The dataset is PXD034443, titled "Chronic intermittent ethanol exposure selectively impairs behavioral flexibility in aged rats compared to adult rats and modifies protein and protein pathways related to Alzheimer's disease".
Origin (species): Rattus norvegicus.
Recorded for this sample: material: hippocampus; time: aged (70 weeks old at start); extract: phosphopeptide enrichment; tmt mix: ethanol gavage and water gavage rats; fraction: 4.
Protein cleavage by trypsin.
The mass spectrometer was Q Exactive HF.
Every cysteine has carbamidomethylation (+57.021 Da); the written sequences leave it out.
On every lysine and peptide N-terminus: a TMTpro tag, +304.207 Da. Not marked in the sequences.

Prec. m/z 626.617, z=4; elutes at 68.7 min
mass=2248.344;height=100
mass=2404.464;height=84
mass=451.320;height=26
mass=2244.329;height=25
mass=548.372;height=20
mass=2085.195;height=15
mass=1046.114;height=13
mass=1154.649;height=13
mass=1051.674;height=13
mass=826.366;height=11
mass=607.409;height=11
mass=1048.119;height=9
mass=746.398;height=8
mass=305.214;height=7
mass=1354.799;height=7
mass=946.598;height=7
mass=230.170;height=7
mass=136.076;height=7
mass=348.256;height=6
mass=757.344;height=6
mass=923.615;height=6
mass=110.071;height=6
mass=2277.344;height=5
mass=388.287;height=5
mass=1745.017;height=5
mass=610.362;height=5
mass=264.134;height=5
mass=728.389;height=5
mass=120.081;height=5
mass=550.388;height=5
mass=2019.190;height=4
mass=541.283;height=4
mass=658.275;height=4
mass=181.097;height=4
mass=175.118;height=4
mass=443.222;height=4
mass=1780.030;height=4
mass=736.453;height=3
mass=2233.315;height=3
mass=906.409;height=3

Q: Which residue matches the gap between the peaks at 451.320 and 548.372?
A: The gap is 97.052, which matches proline (P), residue mass 97.053.

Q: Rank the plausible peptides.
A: {"KSVQPIS[Phospho]EERIPK": "almost certain, 99%"}

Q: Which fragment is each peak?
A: y1 at 451.320, y2 at 548.372, y5 at 946.598, b3 at 923.615, b4 at 1051.674, y9-H3PO4 at 1354.799, b10-H3PO4 at 1745.017, whole tag at 305.214

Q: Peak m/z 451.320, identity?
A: At m/z 451.320: y1, corresponding to the last residue (K), charge 1+.

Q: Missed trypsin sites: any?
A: 2, on the C-terminal side of K1 and R10.

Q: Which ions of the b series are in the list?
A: b3 and b4.